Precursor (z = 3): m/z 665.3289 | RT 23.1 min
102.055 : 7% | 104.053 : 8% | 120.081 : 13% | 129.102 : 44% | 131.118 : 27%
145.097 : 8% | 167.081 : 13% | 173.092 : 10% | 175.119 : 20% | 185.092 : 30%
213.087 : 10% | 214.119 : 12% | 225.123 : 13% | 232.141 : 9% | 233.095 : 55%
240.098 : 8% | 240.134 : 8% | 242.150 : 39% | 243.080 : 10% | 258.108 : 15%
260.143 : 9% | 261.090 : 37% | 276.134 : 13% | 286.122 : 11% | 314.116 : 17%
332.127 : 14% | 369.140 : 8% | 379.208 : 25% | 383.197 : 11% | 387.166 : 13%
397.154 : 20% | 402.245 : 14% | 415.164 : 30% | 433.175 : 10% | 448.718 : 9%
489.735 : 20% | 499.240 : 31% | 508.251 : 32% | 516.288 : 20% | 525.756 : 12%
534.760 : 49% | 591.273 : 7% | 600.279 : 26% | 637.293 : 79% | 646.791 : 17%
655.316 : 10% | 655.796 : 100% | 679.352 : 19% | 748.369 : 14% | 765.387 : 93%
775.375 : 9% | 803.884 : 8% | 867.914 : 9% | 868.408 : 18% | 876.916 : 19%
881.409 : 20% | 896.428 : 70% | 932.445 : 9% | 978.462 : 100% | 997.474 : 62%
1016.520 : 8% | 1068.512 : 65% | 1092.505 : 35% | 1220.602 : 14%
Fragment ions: 175.119: y1 +R, 402.245: y4 +GAV, 516.288: y5 +N, 679.352: y6 +Y, 881.409: y8 +DS, 978.462: y9 +P, 489.735: y9^2, 1092.505: y10 +N, 1220.602: y11 +K, 748.369: y13^2 +FQ, 876.916: y15^2 +EQ, 242.150: b2 +IQ, 1016.520: b8, 803.884: y14-17^2, 867.914: y15-18^2, 868.408: y15-17^2, 225.123: b2-17, 102.055: imm E, 120.081: imm F
Suggested sequence: IQEQFQKNPDSYNGAVR
How sure: very high, 99%
Competing matches: nothing close
Precursor mass error: -0.2 ppm
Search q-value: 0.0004
Source protein: NudC domain-containing protein 3 (NUDCD3, Q8IVD9)
Location: 171-187
Species: Homo sapiens
Neutral mass: 1992.965 Da
Residues whose order the peaks leave open: I1-Q2, E3-Q4, F5-Q6, D10-S11, G14-V16
Probable second peptide in the scan: EMATMKEEFGR [z=2] - 232.141: y2, 261.090: b2, 332.127: b3, 379.208: y3, 433.175: b4, 508.251: y4, 637.293: y5, 765.387: y6, 896.428: y7, 997.474: y8, 1068.512: y9

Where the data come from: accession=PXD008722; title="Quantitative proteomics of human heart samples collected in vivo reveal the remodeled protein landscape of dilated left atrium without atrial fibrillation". The sample is from Homo sapiens. Recorded for this sample: material: right atrium biopsy; clinical group: mitral valve regurgitation; fraction: 6. Peptides were produced with trypsin as the protease. The fragmentation method was HCD, and the measurements were made on Q Exactive.